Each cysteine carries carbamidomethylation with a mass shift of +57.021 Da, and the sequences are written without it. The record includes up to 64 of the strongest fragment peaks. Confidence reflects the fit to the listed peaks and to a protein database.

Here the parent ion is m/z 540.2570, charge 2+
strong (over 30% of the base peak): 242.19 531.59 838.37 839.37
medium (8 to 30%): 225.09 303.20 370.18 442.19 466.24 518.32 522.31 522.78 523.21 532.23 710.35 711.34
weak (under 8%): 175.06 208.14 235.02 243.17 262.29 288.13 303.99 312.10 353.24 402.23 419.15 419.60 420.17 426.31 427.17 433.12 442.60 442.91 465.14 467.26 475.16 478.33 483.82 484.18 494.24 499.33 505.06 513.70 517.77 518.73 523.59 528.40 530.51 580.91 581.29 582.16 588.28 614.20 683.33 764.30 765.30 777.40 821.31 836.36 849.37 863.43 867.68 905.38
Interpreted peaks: 175.06 [y1], 303.20 [y2], 466.24 [y3], 581.29 [y4], 710.35 [y5], 838.37 [y6], 242.19 [b2], 370.18 [b3], 499.33 [b4], 614.20 [b5], 777.40 [b6], 905.38 [b7], 821.31 [y6-17], 225.09 [b2-17], 353.24 [b3-17], 531.59 [prec-18^2], 532.23 [prec-17^2], 467.26 [y3+i], 582.16 [y4+i], 711.34 [y5+i], 839.37 [y6+i]
Sequence: LQQEDYQR
Chance of being right: 99%
Theoretical neutral mass: 1078.5043 Da
Intensity explained: 69%
Protein: Uncharacterized protein (AB1Y20_023197, A0AB34JER7)
Measured neutral mass: 1078.499 Da

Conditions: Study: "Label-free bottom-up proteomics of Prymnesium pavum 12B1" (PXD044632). The sample is from Prymnesium parvum. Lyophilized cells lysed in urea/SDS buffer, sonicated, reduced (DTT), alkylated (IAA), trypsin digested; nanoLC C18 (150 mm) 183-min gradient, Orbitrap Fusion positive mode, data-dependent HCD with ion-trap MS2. Conditions of this sample: strain: 12B1; material: lyophilized cell pellet; extract: tryptic peptides (urea/SDS lysate). Enzymatic digestion was performed using trypsin. Fragment spectra were generated by CID and measured on Orbitrap Fusion. Low-resolution MS/MS; allow 0.5 m/z on fragment masses.